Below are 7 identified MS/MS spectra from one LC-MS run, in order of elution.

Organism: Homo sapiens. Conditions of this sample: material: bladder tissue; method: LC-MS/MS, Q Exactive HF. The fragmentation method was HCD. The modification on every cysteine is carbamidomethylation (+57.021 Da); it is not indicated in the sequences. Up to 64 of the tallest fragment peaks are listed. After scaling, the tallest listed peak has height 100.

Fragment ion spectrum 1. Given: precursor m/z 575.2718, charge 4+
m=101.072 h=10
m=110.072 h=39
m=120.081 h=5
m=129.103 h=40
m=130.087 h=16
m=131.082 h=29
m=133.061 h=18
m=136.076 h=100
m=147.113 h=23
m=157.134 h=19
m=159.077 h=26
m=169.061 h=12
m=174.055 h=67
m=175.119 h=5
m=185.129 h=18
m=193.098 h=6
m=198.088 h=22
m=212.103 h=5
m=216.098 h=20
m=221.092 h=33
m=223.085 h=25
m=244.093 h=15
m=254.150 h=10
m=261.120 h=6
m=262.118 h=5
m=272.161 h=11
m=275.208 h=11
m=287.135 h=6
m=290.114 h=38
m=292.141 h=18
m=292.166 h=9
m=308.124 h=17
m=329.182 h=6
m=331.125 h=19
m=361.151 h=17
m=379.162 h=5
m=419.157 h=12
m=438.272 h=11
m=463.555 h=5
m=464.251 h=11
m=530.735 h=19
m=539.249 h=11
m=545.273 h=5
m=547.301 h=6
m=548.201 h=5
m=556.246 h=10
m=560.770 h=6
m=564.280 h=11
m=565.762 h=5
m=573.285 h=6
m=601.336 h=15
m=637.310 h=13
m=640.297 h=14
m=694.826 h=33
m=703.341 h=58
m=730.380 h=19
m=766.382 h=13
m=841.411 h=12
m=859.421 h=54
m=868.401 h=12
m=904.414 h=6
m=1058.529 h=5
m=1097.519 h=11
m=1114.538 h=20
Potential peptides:
1. YGSALASAGDPGHPNHPLHASQN (very likely)
Labelled peaks: imm. Y (136.08), y13++ (703.34), imm. H (110.07), b3-H2O (290.11), b2 (221.09), y13-NH3++ (694.83), int SA-CO (131.08), int SA (159.08), int SQ-H2O (198.09), int SQ (216.10), y10 (1114.54), y3-NH3 (331.13), int AL-CO (157.13), y1 (133.06), int PGH (292.14), int AL (185.13), b4-H2O (361.15), b3 (308.12), y2-NH3 (244.09), int PGHPNH (640.30), y7 (766.38), y17++ (868.40), y10-NH3 (1097.52), int SAL (272.16), imm. Q (101.07), y5 (556.25), int SAL-H2O (254.15), int GSAL (329.18), y2 (261.12), a2 (193.10), int ASQ (287.14), int PN (212.10), b6-H2O (545.27), b4 (379.16)

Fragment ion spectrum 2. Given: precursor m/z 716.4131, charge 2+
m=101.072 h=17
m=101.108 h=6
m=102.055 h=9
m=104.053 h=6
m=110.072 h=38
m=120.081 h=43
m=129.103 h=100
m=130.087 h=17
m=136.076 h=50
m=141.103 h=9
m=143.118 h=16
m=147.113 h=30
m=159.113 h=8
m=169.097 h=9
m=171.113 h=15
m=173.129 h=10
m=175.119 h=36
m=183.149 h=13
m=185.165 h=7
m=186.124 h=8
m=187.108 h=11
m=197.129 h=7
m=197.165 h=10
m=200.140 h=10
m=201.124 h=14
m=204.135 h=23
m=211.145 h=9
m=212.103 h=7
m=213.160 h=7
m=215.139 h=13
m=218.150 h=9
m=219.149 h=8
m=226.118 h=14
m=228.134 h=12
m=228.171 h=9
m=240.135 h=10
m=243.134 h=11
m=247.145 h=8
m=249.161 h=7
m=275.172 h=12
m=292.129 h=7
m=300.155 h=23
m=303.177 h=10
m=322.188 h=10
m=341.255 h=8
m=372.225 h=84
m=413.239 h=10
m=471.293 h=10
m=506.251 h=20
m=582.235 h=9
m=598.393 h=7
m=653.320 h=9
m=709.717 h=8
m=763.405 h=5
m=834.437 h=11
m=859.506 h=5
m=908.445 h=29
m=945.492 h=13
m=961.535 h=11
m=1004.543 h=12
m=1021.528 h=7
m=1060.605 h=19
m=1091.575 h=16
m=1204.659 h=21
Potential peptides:
1. KVLSGISFEVPAGK (near certain)
Labelled peaks: y1-H2O (129.10), y4 (372.23), imm. F (120.08), y1 (147.11), y2 (204.14), y12 (1204.66), b10 (1060.61), y1-NH3 (130.09), y11 (1091.58), int PAG (226.12), y10 (1004.54), y3 (275.17), y2-NH3 (187.11), y8 (834.44), b9 (961.54), y5 (471.29), imm. E (102.06), b2 (228.17), b2-NH3 (211.15), b3 (341.26), y2-H2O (186.12), b6 (598.39), a1 (101.11)

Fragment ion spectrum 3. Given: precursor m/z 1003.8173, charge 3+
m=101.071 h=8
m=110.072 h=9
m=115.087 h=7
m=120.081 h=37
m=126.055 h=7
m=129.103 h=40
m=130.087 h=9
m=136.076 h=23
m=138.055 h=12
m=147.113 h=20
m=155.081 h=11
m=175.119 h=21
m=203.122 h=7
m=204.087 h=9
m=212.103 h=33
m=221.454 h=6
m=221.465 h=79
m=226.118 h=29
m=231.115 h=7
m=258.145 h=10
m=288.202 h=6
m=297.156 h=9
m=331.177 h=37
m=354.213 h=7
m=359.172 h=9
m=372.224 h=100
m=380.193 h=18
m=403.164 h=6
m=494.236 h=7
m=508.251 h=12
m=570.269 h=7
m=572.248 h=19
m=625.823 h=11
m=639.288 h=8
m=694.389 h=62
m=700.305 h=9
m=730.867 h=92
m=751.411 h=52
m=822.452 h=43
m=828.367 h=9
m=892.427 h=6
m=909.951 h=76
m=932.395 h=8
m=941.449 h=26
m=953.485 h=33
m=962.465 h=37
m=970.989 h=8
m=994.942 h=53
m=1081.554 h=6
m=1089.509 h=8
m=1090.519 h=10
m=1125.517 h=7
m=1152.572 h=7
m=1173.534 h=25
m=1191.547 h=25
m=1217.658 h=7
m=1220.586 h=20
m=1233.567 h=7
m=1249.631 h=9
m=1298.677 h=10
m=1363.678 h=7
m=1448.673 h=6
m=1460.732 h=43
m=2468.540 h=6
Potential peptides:
1. SGPQMAGAQLSYPGGFPGGPAQMAGPPQPQK (near certain)
Labelled peaks: y3 (372.22), y15++ (730.87), y19++ (909.95), y6 (694.39), y7 (751.41), y8 (822.45), y15 (1460.73), y1-H2O (129.10), imm. F (120.08), int PGG (212.10), y9 (953.49), int PQ (226.12), b10 (941.45), b12-H2O (1173.53), b12 (1191.55), imm. Y (136.08), y1 (147.11), b6 (572.25), int GPPQ (380.19), int PGGPAQ (508.25), int GP (155.08), y2-NH3 (258.15), int PAQ (297.16), b9 (828.37), b8 (700.31), int PGGF (359.17), y1-NH3 (130.09), y12 (1249.63), imm. Q (101.07), y11 (1152.57), y3-H2O (354.21), y14 (1363.68), y10 (1081.55)

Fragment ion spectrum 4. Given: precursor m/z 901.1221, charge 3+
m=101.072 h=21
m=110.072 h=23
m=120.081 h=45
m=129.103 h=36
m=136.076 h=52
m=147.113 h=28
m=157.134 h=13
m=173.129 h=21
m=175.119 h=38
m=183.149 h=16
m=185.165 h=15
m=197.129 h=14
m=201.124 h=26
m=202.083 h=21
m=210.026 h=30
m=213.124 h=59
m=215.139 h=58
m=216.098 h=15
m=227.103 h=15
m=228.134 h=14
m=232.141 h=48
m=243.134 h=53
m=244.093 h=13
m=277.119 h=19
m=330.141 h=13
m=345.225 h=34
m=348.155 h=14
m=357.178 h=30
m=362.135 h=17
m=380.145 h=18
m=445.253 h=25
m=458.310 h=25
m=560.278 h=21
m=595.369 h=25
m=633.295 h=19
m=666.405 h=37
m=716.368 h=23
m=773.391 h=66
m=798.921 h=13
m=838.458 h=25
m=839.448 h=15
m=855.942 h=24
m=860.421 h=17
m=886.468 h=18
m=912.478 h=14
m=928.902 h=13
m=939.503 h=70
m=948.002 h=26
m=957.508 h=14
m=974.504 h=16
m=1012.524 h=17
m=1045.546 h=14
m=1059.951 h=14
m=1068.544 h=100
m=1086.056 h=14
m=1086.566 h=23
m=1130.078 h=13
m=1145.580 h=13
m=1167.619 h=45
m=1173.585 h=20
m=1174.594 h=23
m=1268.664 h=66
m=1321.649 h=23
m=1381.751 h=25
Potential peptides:
1. LENSSFEAINSQLTVETGDAHIIGR (near certain)
Labelled peaks: y10 (1068.54), y9 (939.50), y12 (1268.66), a2 (215.14), b2 (243.13), y2 (232.14), y11 (1167.62), imm. F (120.08), y1 (175.12), y6 (666.41), y3 (345.23), b3 (357.18), y18++ (948.00), int TV (201.12), y4 (458.31), y8 (838.46), y5 (595.37), y13 (1381.75), y16++ (855.94), imm. H (110.07), y20++ M+1 (1086.57), int NS (202.08), imm. Q (101.07), int TV-CO (173.13), int FE (277.12), y19++ (1012.52), int SQ (216.10), int IN (228.13), int FEA (348.16), y17++ (912.48), y20++ (1086.06), y15++ (798.92), int EN (244.09), int NSQ (330.14)

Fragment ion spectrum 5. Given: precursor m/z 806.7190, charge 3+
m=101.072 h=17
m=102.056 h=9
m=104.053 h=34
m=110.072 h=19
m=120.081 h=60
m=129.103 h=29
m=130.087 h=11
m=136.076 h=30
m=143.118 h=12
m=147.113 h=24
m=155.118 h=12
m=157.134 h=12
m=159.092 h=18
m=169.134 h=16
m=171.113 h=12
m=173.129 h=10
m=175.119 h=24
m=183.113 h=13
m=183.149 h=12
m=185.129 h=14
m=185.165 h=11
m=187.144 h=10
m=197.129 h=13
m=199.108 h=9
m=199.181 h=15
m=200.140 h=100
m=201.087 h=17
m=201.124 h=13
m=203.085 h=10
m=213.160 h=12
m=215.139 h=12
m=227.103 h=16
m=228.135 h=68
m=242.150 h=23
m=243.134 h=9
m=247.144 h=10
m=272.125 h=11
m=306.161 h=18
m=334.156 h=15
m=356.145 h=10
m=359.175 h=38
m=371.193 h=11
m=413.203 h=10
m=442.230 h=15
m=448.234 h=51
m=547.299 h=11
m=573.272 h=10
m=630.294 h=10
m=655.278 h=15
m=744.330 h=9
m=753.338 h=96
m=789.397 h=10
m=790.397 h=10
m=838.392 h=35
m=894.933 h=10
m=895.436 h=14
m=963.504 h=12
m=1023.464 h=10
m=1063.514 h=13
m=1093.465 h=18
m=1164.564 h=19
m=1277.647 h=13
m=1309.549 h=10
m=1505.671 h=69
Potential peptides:
1. NLMAEALGIPVTDHTYEDCRL (very likely)
Labelled peaks: a2 (200.14), y12++ (753.34), y12 (1505.67), b2 (228.14), y3 (448.23), b3 (359.18), y14++ (838.39), imm. M (104.05), imm. Y (136.08), int ALG (242.15), imm. H (110.07), y8 (1093.47), int AE (201.09), int PV-CO (169.13), y10++ (655.28), y15++ M+1 (895.44), int AL (185.13), int VT-H2O (183.11), int VT (201.12), int PV (197.13), int LG-CO (143.12), int AL-CO (157.13), int LG (171.11), int AEA (272.13), int EALG (371.19), y10 (1309.55), int VT-CO (173.13), int MA (203.09), y15++ (894.93), b6 (630.29), int PVTD (413.20), y12-H2O++ (744.33), imm. E (102.06)

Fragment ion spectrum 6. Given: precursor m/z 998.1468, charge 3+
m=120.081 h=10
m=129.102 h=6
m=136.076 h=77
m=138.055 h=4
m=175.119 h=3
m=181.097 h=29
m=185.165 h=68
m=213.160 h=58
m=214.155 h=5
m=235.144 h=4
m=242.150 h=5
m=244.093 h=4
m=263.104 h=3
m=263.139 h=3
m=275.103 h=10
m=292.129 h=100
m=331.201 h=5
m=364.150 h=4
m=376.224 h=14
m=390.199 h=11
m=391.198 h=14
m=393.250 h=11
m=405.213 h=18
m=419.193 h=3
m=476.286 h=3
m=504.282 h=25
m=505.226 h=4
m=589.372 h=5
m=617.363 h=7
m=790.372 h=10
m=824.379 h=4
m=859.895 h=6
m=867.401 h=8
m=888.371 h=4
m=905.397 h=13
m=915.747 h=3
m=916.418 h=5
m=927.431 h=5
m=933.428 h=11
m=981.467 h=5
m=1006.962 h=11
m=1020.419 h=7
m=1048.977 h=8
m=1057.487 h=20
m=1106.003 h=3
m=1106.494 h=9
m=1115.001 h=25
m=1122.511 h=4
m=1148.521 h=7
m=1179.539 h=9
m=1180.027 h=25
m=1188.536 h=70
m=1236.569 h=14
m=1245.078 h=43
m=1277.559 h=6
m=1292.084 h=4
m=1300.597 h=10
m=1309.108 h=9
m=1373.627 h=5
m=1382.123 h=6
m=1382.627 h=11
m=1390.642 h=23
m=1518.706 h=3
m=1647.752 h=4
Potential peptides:
1. LVYQIFDTFFAEQIEKDDREDKEN (near certain)
Labelled peaks: int YQ (292.13), imm. Y (136.08), y19++ (1188.54), a2 (185.17), b2 (213.16), y20++ (1245.08), b4 (504.28), y19-NH3++ (1180.03), y18++ (1115.00), y11 (1390.64), y17++ (1057.49), int YQI (405.21), b3 (376.22), int VYQ (391.20), y20-NH3++ (1236.57), y7 (905.40), y3 (390.20), y22-NH3++ M+1 (1382.63), y16++ (1006.96), y15++ (933.43), y21-NH3++ (1300.60), imm. F (120.08), y6 (790.37), y21++ (1309.11), y18-NH3++ (1106.49), y19-H2O++ (1179.54), y17-NH3++ (1048.98), b5 (617.36), y8 (1020.42), y9 (1148.52), y10 (1277.56), y14++ (859.90), y22-NH3++ (1382.12), y11-NH3 (1373.63), a5 (589.37), int QI (242.15), int QI-CO (214.16), y22+++ (927.43), y13++ (824.38), int VY-CO (235.14), y13 (1647.75), y7-NH3 (888.37), y2-H2O (244.09), y4 (505.23), int FDT (364.15), y18-H2O++ (1106.00), a4 (476.29), int VY (263.14), int FD (263.10), y12 (1518.71)

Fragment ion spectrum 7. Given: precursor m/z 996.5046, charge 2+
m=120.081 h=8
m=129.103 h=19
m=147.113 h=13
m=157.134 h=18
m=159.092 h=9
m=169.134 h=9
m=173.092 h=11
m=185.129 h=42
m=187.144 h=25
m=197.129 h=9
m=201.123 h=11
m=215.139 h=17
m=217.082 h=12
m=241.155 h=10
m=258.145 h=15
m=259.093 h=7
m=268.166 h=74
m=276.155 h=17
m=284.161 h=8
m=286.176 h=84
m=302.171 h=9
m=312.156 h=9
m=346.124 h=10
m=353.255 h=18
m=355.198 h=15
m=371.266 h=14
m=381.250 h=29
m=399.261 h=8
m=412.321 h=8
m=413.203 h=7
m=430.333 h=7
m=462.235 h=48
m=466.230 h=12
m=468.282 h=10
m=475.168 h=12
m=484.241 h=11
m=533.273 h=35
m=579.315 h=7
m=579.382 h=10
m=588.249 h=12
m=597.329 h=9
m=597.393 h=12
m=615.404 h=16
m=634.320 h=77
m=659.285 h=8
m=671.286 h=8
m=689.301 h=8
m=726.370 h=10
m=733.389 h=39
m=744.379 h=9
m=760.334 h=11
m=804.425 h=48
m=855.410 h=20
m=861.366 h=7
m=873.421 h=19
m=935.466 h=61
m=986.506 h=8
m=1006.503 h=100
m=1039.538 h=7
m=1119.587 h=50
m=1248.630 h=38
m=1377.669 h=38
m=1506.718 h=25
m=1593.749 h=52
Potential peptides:
1. LATLSEEEIAMAVTAWEK (near certain)
Labelled peaks: y9 (1006.50), b3 (286.18), y5 (634.32), b3-H2O (268.17), y8 (935.47), y14 (1593.75), y10 (1119.59), y3 (462.24), y7 (804.43), b2 (185.13), y6 (733.39), y11 (1248.63), y12 (1377.67), y4 (533.27), b4-H2O (381.25), y13 (1506.72), int TL-CO (187.14), b8-H2O (855.41), y1-H2O (129.10), b8 (873.42), a2 (157.13), int TL (215.14), y2 (276.16), y2-H2O (258.15), a4 (371.27), y1 (147.11), int SE (217.08), int SEEE (475.17), int AT (173.09), int LS (201.12), b5-H2O (468.28), b7-H2O (726.37), int SEE (346.12), b7 (744.38), b6-H2O (597.33), int TL-H2O (197.13), int TLS (302.17), imm. W (159.09), b4 (399.26), int TLS-H2O (284.16), b9 (986.51), b10-H2O (1039.54), int EE (259.09)